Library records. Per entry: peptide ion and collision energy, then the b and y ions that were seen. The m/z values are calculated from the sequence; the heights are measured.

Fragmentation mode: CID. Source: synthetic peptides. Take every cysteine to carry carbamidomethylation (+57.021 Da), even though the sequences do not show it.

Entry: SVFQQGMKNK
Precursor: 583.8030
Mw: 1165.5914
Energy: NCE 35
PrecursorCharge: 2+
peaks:
mass 187.108, intensity 54, ion b2
mass 261.156, intensity 128, ion y2
mass 289.160, intensity 39, ion y5++
mass 334.176, intensity 41, ion b3
mass 353.189, intensity 12, ion y6++
mass 389.251, intensity 61, ion y3
mass 417.219, intensity 34, ion y7++
mass 453.729, intensity 13, ion b8++
mass 462.235, intensity 46, ion b4
mass 490.753, intensity 1000, ion y8++
mass 510.750, intensity 84, ion b9++
mass 520.291, intensity 111, ion y4
mass 540.287, intensity 112, ion y9++
mass 577.313, intensity 181, ion y5
mass 590.293, intensity 17, ion b5
mass 647.315, intensity 40, ion b6
mass 705.371, intensity 155, ion y6
mass 778.355, intensity 41, ion b7
mass 833.430, intensity 113, ion y7
mass 906.450, intensity 30, ion b8
mass 980.498, intensity 215, ion y8
mass 1020.493, intensity 124, ion b9

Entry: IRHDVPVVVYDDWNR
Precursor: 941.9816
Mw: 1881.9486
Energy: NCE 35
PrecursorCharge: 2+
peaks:
mass 270.192, intensity 33, ion b2
mass 407.251, intensity 43, ion b3
mass 475.241, intensity 775, ion y3
mass 484.217, intensity 3, ion y7++
mass 508.306, intensity 10, ion b9++
mass 522.278, intensity 875, ion b4
mass 583.285, intensity 10, ion y9++
mass 590.268, intensity 845, ion y4
mass 621.347, intensity 343, ion b5
mass 631.812, intensity 10, ion y10++
mass 681.346, intensity 10, ion y11++
mass 705.295, intensity 49, ion y5
mass 718.399, intensity 14, ion b6
mass 738.859, intensity 7, ion y12++
mass 807.389, intensity 60, ion y13++
mass 817.468, intensity 43, ion b7
mass 854.926, intensity 108, ion b14++
mass 868.358, intensity 106, ion y6
mass 885.440, intensity 59, ion y14++
mass 916.536, intensity 192, ion b8
mass 967.427, intensity 70, ion y7
mass 1015.605, intensity 112, ion b9
mass 1066.495, intensity 38, ion y8
mass 1165.564, intensity 18, ion y9
mass 1178.668, intensity 83, ion b10
mass 1262.616, intensity 760, ion y10
mass 1293.695, intensity 1000, ion b11
mass 1361.685, intensity 958, ion y11
mass 1408.722, intensity 980, ion b12
mass 1476.712, intensity 109, ion y12
mass 1594.801, intensity 4, ion b13
mass 1613.771, intensity 256, ion y13
mass 1708.844, intensity 85, ion b14

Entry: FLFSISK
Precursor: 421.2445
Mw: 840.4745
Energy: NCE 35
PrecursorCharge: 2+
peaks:
mass 147.113, intensity 3, ion y1
mass 234.145, intensity 57, ion y2
mass 261.160, intensity 293, ion b2
mass 291.168, intensity 4, ion y5++
mass 347.229, intensity 7, ion y3
mass 408.228, intensity 23, ion b3
mass 434.261, intensity 58, ion y4
mass 495.260, intensity 5, ion b4
mass 581.329, intensity 1000, ion y5
mass 608.344, intensity 2, ion b5
mass 694.413, intensity 43, ion y6
mass 695.376, intensity 16, ion b6

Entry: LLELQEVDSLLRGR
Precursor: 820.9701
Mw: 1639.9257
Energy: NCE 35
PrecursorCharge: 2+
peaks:
mass 232.140, intensity 6, ion y2
mass 356.218, intensity 55, ion b3
mass 388.242, intensity 8, ion y3
mass 458.272, intensity 16, ion y8++
mass 469.302, intensity 33, ion b4
mass 501.326, intensity 9, ion y4
mass 522.793, intensity 8, ion y9++
mass 586.823, intensity 16, ion y10++
mass 597.361, intensity 60, ion b5
mass 614.410, intensity 14, ion y5
mass 643.365, intensity 270, ion y11++
mass 701.442, intensity 1000, ion y6
mass 705.404, intensity 51, ion b12++
mass 707.886, intensity 63, ion y12++
mass 726.403, intensity 52, ion b6
mass 733.914, intensity 7, ion b13++
mass 764.428, intensity 34, ion y13++
mass 825.472, intensity 39, ion b7
mass 915.537, intensity 41, ion y8
mass 940.499, intensity 188, ion b8
mass 1027.531, intensity 116, ion b9
mass 1044.580, intensity 18, ion y9
mass 1140.615, intensity 4, ion b10
mass 1172.638, intensity 19, ion y10
mass 1253.699, intensity 2, ion b11
mass 1285.722, intensity 7, ion y11
mass 1409.800, intensity 49, ion b12
mass 1414.765, intensity 1, ion y12
mass 1466.821, intensity 33, ion b13

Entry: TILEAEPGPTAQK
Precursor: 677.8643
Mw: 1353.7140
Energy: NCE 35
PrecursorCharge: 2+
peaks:
mass 215.139, intensity 34, ion b2
mass 275.171, intensity 15, ion y2
mass 301.169, intensity 1, ion y6++
mass 328.223, intensity 35, ion b3
mass 346.208, intensity 22, ion y3
mass 349.695, intensity 4, ion y7++
mass 447.256, intensity 2, ion y4
mass 449.735, intensity 4, ion y9++
mass 457.266, intensity 72, ion b4
mass 514.256, intensity 6, ion y10++
mass 528.303, intensity 84, ion b5
mass 544.309, intensity 49, ion y5
mass 570.798, intensity 438, ion y11++
mass 601.330, intensity 27, ion y6
mass 657.345, intensity 469, ion b6
mass 698.383, intensity 1000, ion y7
mass 754.398, intensity 15, ion b7
mass 811.420, intensity 23, ion b8
mass 827.426, intensity 221, ion y8
mass 898.463, intensity 215, ion y9
mass 908.472, intensity 1, ion b9
mass 1009.520, intensity 38, ion b10
mass 1027.505, intensity 147, ion y10
mass 1080.557, intensity 41, ion b11
mass 1140.589, intensity 116, ion y11
mass 1208.616, intensity 49, ion b12

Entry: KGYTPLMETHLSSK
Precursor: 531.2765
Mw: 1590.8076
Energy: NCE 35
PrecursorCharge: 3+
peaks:
mass 161.092, intensity 1, ion y3++
mass 175.097, intensity 13, ion b3++
mass 186.124, intensity 8, ion b2
mass 225.621, intensity 8, ion b4++
mass 234.145, intensity 36, ion y2
mass 274.147, intensity 29, ion b5++
mass 286.164, intensity 103, ion y5++
mass 321.177, intensity 157, ion y3
mass 330.689, intensity 11, ion b6++
mass 336.687, intensity 170, ion y6++
mass 349.187, intensity 20, ion b3
mass 396.210, intensity 14, ion b7++
mass 401.209, intensity 61, ion y7++
mass 434.261, intensity 226, ion y4
mass 450.235, intensity 104, ion b4
mass 460.731, intensity 48, ion b8++
mass 466.729, intensity 213, ion y8++
mass 511.255, intensity 59, ion b9++
mass 547.287, intensity 59, ion b5
mass 571.320, intensity 643, ion y5
mass 571.797, intensity 643, ion y10++
mass 579.784, intensity 122, ion b10++
mass 622.321, intensity 144, ion y11++
mass 636.326, intensity 134, ion b11++
mass 660.372, intensity 366, ion b6
mass 672.367, intensity 298, ion y6
mass 679.842, intensity 312, ion b12++
mass 703.853, intensity 79, ion y12++
mass 723.358, intensity 276, ion b13++
mass 732.364, intensity 1000, ion y13++
mass 791.412, intensity 121, ion b7
mass 801.410, intensity 333, ion y7
mass 920.455, intensity 97, ion b8
mass 932.451, intensity 244, ion y8
mass 1021.502, intensity 38, ion b9
mass 1045.535, intensity 19, ion y9
mass 1142.587, intensity 97, ion y10
mass 1158.561, intensity 3, ion b10
mass 1243.635, intensity 6, ion y11

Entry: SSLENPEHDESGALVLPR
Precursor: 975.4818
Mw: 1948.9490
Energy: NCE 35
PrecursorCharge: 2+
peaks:
mass 272.172, intensity 12, ion y2
mass 288.155, intensity 4, ion b3
mass 385.256, intensity 266, ion y3
mass 417.198, intensity 19, ion b4
mass 471.274, intensity 4, ion y9++
mass 484.324, intensity 99, ion y4
mass 505.215, intensity 8, ion b9++
mass 531.241, intensity 54, ion b5
mass 597.317, intensity 377, ion y11++
mass 597.408, intensity 377, ion y5
mass 613.252, intensity 9, ion b11++
mass 628.294, intensity 21, ion b6
mass 661.839, intensity 30, ion y12++
mass 668.445, intensity 70, ion y6
mass 677.281, intensity 12, ion b13++
mass 710.365, intensity 446, ion y13++
mass 725.467, intensity 210, ion y7
mass 733.823, intensity 17, ion b14++
mass 757.336, intensity 36, ion b7
mass 767.386, intensity 586, ion y14++
mass 783.358, intensity 31, ion b15++
mass 812.499, intensity 349, ion y8
mass 831.908, intensity 101, ion y15++
mass 888.426, intensity 184, ion b17++
mass 888.450, intensity 184, ion y16++
mass 894.395, intensity 188, ion b8
mass 931.966, intensity 125, ion y17++
mass 941.541, intensity 416, ion y9
mass 1009.422, intensity 216, ion b9
mass 1056.568, intensity 664, ion y10
mass 1138.465, intensity 160, ion b10
mass 1193.627, intensity 622, ion y11
mass 1225.497, intensity 75, ion b11
mass 1282.518, intensity 57, ion b12
mass 1322.670, intensity 126, ion y12
mass 1353.555, intensity 114, ion b13
mass 1419.723, intensity 1000, ion y13
mass 1466.639, intensity 111, ion b14
mass 1533.766, intensity 111, ion y14
mass 1565.708, intensity 343, ion b15
mass 1662.808, intensity 44, ion y15
mass 1678.792, intensity 257, ion b16
mass 1775.845, intensity 11, ion b17
mass 1775.892, intensity 11, ion y16

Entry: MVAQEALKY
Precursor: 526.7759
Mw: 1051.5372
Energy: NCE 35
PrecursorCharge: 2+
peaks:
mass 182.081, intensity 321, ion y1
mass 231.116, intensity 285, ion b2
mass 302.153, intensity 62, ion b3
mass 310.176, intensity 426, ion y2
mass 312.174, intensity 5, ion y5++
mass 411.721, intensity 47, ion y7++
mass 423.260, intensity 78, ion y3
mass 430.212, intensity 57, ion b4
mass 436.239, intensity 375, ion b8++
mass 461.256, intensity 11, ion y8++
mass 494.297, intensity 85, ion y4
mass 559.254, intensity 57, ion b5
mass 623.340, intensity 106, ion y5
mass 630.292, intensity 100, ion b6
mass 743.376, intensity 1000, ion b7
mass 751.398, intensity 117, ion y6
mass 822.436, intensity 951, ion y7
mass 871.471, intensity 844, ion b8
mass 921.504, intensity 86, ion y8

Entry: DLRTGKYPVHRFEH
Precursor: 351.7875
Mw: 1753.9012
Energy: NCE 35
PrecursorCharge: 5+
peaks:
mass 143.063, intensity 12, ion y2++
mass 156.077, intensity 229, ion y1
mass 193.113, intensity 16, ion b3++
mass 224.466, intensity 15, ion b6+++
mass 229.118, intensity 42, ion b2
mass 242.454, intensity 112, ion y5+++
mass 272.148, intensity 23, ion b5++
mass 275.477, intensity 26, ion y6+++
mass 285.119, intensity 39, ion y2
mass 294.648, intensity 261, ion y4++
mass 307.828, intensity 242, ion y7+++
mass 311.171, intensity 35, ion b8+++
mass 362.182, intensity 183, ion y8+++
mass 363.178, intensity 1000, ion y5++
mass 385.219, intensity 106, ion b3
mass 389.880, intensity 39, ion b10+++
mass 412.712, intensity 91, ion y6++
mass 417.727, intensity 280, ion b7++
mass 423.888, intensity 101, ion y10+++
mass 432.188, intensity 43, ion y3
mass 457.570, intensity 223, ion y11+++
mass 461.238, intensity 277, ion y7++
mass 466.253, intensity 243, ion b8++
mass 486.267, intensity 15, ion b4
mass 509.604, intensity 19, ion y12+++
mass 515.788, intensity 18, ion b9++
mass 542.770, intensity 133, ion y8++
mass 547.299, intensity 18, ion y13+++
mass 584.317, intensity 6, ion b10++
mass 588.289, intensity 59, ion y4
mass 635.328, intensity 6, ion y10++
mass 662.368, intensity 1, ion b11++
mass 671.383, intensity 15, ion b6
mass 685.852, intensity 4, ion y11++
mass 725.348, intensity 13, ion y5
mass 824.416, intensity 1, ion y6
mass 834.447, intensity 1, ion b7

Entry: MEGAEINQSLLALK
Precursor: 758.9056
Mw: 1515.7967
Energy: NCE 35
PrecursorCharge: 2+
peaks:
mass 260.197, intensity 71, ion y2
mass 261.090, intensity 72, ion b2
mass 318.112, intensity 83, ion b3
mass 331.234, intensity 181, ion y3
mass 386.750, intensity 2, ion y7++
mass 389.149, intensity 88, ion b4
mass 444.318, intensity 250, ion y4
mass 500.314, intensity 91, ion y9++
mass 518.192, intensity 135, ion b5
mass 557.402, intensity 120, ion y5
mass 564.835, intensity 15, ion y10++
mass 600.353, intensity 15, ion y11++
mass 628.864, intensity 139, ion y12++
mass 631.276, intensity 202, ion b6
mass 644.434, intensity 242, ion y6
mass 693.385, intensity 139, ion y13++
mass 745.319, intensity 40, ion b7
mass 772.493, intensity 106, ion y7
mass 873.377, intensity 89, ion b8
mass 886.536, intensity 1000, ion y8
mass 960.409, intensity 48, ion b9
mass 999.620, intensity 572, ion y9
mass 1073.493, intensity 133, ion b10
mass 1128.662, intensity 433, ion y10
mass 1186.577, intensity 170, ion b11
mass 1199.699, intensity 60, ion y11
mass 1256.721, intensity 305, ion y12
mass 1257.614, intensity 232, ion b12
mass 1370.698, intensity 123, ion b13
mass 1385.763, intensity 24, ion y13

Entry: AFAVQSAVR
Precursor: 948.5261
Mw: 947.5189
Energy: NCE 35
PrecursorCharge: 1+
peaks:
mass 274.187, intensity 23, ion y2
mass 290.150, intensity 483, ion b3
mass 345.224, intensity 273, ion y3
mass 389.218, intensity 745, ion b4
mass 432.257, intensity 481, ion y4
mass 517.277, intensity 418, ion b5
mass 560.315, intensity 420, ion y5
mass 604.309, intensity 558, ion b6
mass 659.383, intensity 484, ion y6
mass 675.346, intensity 1000, ion b7
mass 730.421, intensity 684, ion y7
mass 774.414, intensity 690, ion b8
mass 877.489, intensity 284, ion y8